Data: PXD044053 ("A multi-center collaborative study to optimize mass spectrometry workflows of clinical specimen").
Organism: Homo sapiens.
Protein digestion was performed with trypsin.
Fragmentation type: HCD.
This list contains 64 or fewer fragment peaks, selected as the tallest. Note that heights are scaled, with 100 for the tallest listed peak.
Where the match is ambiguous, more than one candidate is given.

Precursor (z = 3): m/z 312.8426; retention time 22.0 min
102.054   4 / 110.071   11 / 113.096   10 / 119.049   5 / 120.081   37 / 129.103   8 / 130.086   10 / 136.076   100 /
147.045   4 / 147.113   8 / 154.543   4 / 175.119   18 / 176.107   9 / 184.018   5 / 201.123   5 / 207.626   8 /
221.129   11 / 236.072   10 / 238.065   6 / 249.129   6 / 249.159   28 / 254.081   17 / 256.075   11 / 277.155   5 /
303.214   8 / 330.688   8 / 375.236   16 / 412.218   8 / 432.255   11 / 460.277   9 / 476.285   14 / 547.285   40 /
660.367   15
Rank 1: IYLDEKR
Assignment confidence: secure
Modifications: none; Formula: C42H69N11O13; From protein: SPARC-like protein 1 (SPARCL1, Q14515); Protein positions: 560-566; Organism: Homo sapiens; Residues the ladder does not order: none
Ions assigned: 102.05 (imm. E) | 136.08 (imm. Y) | 175.12 (y1) | 207.63 (y3-H2O²⁺) | 249.16 (a2) | 277.16 (b2) | 303.21 (y2) | 330.69 (y5²⁺) | 412.22 (y6²⁺) | 432.26 (y3) | 547.29 (y4) | 660.37 (y5)